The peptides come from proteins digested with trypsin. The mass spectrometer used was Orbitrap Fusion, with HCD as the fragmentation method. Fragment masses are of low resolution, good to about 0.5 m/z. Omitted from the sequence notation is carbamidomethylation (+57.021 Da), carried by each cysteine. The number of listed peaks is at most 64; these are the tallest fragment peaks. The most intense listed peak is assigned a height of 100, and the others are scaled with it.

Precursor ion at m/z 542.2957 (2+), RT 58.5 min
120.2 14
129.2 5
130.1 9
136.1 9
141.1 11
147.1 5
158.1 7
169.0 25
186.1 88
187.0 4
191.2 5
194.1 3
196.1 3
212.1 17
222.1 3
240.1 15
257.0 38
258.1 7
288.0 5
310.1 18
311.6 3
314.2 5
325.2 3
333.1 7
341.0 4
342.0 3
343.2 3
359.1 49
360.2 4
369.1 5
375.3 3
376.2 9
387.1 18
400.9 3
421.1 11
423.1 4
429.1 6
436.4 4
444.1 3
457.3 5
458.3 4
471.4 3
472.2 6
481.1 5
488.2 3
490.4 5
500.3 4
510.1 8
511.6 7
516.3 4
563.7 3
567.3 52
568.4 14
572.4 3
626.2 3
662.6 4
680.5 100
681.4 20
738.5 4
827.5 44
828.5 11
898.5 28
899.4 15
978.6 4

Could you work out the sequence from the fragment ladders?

A neutral mass of 1082.577 Da follows from the precursor at m/z 542.2957 with charge 2+.

y ladder, read from the C-terminal end, beginning with water plus a proton (19.018):
y1 147.1: +128.1 = K/Q
y2 310.1: +163.0 = Y
y3 423.1: +113.0 = L/I
y4 510.1: +87.0 = S
y5 567.3: +57.2 = G
y6 680.5: +113.2 = L/I
y7 827.5: +147.0 = F
y8 898.5: +71.0 = A
MH+ - last y ion: 185.1 = a gap that fits A + N, or G + K/Q (order open)

Start at 1.007 (a proton) and follow the b series from the N-terminus:
b2 186.1: +185.1 = a gap that fits A + N, or G + K/Q (order open)
b3 257.0: +70.9 = A

These steps get as far as <gap 185.1>AFLGSLY(K/Q), leaving the gaps open. Each L may be isoleucine.

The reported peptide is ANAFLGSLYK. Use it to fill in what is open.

AN weighs 185.080, for the gap of 185.1.
The peptide's calculated mass is 1082.576 Da.

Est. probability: 0.99
Assigned peaks:
120.2  immonium F
129.2  y1-H2O
130.1  y1-NH3
136.1  immonium Y
147.1  y1
158.1  a2
169.0  b2-NH3
186.1  b2
240.1  b3-NH3
257.0  b3
310.1  y2
376.2  a4
387.1  b4-NH3
423.1  y3
500.3  b5-NH3
510.1  y4
567.3  y5
568.4  y5+i
680.5  y6
681.4  y6+i
827.5  y7
828.5  y7+i
898.5  y8
899.4  y8+i